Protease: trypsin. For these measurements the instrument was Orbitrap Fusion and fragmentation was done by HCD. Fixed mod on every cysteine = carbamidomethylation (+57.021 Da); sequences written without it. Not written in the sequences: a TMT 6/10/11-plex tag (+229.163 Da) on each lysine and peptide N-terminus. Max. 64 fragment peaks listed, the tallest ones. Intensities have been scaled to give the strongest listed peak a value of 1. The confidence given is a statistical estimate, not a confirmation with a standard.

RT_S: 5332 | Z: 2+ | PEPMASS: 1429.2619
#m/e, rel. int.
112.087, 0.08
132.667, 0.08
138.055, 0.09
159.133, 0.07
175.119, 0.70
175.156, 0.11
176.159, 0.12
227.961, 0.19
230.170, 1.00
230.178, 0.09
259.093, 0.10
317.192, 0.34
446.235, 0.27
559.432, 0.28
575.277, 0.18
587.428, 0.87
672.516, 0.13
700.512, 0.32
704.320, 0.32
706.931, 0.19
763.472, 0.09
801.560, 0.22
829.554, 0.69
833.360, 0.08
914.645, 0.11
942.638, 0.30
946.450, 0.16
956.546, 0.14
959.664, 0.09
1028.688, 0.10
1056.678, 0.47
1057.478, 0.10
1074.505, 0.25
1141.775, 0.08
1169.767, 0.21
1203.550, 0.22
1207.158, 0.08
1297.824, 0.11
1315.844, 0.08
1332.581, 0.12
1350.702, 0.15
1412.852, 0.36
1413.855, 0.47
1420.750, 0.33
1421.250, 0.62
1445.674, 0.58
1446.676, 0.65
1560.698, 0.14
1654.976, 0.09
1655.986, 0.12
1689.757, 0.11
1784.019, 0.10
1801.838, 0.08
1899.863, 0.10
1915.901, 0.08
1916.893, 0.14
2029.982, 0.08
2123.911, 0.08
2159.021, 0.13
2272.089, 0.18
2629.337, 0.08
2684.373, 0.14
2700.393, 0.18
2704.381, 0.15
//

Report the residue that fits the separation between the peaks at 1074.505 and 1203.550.
It works out to 129.045, which fits glutamate (E) (residue mass 129.043).

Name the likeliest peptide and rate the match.
KLELNIQDLEEQLEEEEAAR - secure

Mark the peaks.
R-NH3 immonium at 112.087 | y1 at 175.119 | whole tag at 230.170 | internal EE at 259.093 | y3 at 317.192 | y4 at 446.235 | a1 at 559.432 | y5 at 575.277 | b1 at 587.428 | a2 at 672.516 | b2 at 700.512 | y6 at 704.320 | a3 at 801.560 | b3 at 829.554 | y7 at 833.360 | a4 at 914.645 | b4 at 942.638 | y8 at 946.450 | b12(2+) at 956.546 | a5 at 1028.688 | b5 at 1056.678 | y9-NH3 at 1057.478 | y9 at 1074.505 | a6 at 1141.775 | b6 at 1169.767 | y10 at 1203.550 | b7 at 1297.824 | y11 at 1332.581 | b8 at 1412.852 | b8 13C at 1413.855 | precursor-NH3(2+) at 1420.750 | precursor-NH3(2+) 13C at 1421.250 | y12 at 1445.674 | y12 13C at 1446.676 | y13 at 1560.698 | b10 at 1654.976 | b10 13C at 1655.986 | b11 at 1784.019 | y15 at 1801.838 | y16 at 1915.901 | y16 13C at 1916.893

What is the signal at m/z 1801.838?
The identity of the m/z 1801.838 peak is y15: the last 15 residues (IQDLEEQLEEEEAAR), charge 1+.

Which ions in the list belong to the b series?
b1, b2, b3, b4, b5, b6, b7, b8, b10, b11 and b12.

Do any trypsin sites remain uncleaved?
Yes: after K1 (1 in all).